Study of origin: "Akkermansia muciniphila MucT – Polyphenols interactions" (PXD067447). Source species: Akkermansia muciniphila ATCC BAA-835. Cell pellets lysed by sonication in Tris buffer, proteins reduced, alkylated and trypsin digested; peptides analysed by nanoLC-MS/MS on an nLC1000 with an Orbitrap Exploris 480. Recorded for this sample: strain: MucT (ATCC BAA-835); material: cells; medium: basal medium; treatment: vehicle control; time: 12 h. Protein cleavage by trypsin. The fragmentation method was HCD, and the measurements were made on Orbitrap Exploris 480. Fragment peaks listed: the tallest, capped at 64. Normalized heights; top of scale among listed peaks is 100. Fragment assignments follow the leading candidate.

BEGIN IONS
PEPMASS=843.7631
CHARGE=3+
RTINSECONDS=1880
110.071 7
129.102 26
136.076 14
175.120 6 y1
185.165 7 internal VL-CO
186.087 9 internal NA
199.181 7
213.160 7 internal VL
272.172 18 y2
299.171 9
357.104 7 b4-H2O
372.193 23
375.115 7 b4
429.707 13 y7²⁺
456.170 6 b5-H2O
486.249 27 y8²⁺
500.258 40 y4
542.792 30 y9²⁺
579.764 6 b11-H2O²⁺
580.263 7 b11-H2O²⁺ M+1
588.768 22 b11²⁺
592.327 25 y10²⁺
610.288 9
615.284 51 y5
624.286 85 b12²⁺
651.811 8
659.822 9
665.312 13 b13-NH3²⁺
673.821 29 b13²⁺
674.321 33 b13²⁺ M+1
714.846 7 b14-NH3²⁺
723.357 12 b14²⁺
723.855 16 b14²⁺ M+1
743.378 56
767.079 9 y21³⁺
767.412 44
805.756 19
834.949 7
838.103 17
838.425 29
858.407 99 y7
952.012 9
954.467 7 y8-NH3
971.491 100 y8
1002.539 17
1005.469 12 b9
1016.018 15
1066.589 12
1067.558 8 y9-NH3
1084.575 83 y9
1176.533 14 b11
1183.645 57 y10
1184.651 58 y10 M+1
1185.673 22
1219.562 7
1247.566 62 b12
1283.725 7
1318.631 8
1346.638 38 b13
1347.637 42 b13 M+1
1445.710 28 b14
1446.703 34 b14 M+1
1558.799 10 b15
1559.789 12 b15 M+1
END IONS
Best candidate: DDGSVLRFDGNAVVIIDKDNNPR (99%)
Modified residues: none
Theoretical neutral mass: 2528.2619 Da
Error: +2.2 ppm
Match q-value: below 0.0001
Source protein: Large ribosomal subunit protein uL14 (rplN, B2UMS9)
Organism: Akkermansia muciniphila
Observed mass: 2528.267 Da
Order not fixed by the main ion series: G3-S4, V5-D9, G10-N11, D17-K18